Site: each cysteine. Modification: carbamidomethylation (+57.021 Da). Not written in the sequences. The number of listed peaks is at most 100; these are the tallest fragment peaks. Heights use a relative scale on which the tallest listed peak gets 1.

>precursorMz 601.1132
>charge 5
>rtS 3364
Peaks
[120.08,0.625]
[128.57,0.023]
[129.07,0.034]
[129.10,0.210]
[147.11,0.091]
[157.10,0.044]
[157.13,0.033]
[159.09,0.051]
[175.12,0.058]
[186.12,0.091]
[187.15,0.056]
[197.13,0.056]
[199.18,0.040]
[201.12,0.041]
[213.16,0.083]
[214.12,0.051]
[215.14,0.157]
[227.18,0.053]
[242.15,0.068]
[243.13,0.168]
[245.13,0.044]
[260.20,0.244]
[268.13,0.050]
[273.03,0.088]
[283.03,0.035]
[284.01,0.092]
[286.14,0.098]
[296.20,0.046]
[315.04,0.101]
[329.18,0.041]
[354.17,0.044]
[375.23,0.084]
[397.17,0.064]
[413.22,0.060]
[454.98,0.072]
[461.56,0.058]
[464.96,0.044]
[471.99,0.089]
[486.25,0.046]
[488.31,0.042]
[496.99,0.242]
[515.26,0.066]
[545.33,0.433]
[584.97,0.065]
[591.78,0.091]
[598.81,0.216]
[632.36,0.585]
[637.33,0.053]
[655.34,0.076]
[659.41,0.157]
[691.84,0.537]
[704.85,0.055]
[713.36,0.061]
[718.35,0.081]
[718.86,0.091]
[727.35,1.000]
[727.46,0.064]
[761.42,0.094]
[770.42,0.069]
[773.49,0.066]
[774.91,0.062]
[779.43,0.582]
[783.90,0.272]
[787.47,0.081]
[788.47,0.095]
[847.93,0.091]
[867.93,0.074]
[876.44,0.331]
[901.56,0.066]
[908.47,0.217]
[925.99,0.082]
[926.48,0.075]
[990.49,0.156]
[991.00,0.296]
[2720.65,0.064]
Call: KSISHYHETLGEALQGVELEFSGLDIK as its M+1 isotope
Est. probability: 90%
Could also be: none
Elemental formula: C134H210N34O44; Matched intensity: 72%; From protein: Transmembrane 9 superfamily member 3 (TM9SF3, Q9HD45); Protein's organism: Homo sapiens; Measured neutral mass: 3000.530 Da (M+1 peak); Order taken from the database: K1-L10, G11-E12
Explained peaks: imm. F = 120.08 | y(1)-H2O = 129.10 | y(1) = 147.11 | int(GV) = 157.10 | int(TL-CO) = 187.15 | int(TL-H2O) = 197.13 | int(SI) = 201.12 | int(TL) = 215.14 | int(LQ) = 242.15 | int(EL) = 243.13 | y(2) = 260.20 | int(GVE-H2O) = 268.13 | int(GVE) = 286.14 | y(3) = 375.23 | b(12)+++ = 461.56 | y(4) = 488.31 | y(5) = 545.33 | b(10)++ = 598.81 | y(6) = 632.36 | b(12)++ = 691.84 | b(13)-H2O++ = 718.35 | b(13)-NH3++ = 718.86 | b(13)++ = 727.35 | y(7)-H2O = 761.42 | b(14)-H2O++ = 774.91 | y(7) = 779.43 | b(14)++ = 783.90 | b(15)++ = 847.93 | b(16)-NH3++ = 867.93 | b(16)++ = 876.44 | y(8) = 908.47 | b(17)++ = 925.99 | b(18)++ = 990.49 | b(18)++ 13C = 991.00

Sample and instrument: Species of origin: Homo sapiens. Peptides were produced with trypsin as the protease. The technique used to fragment the peptides was HCD.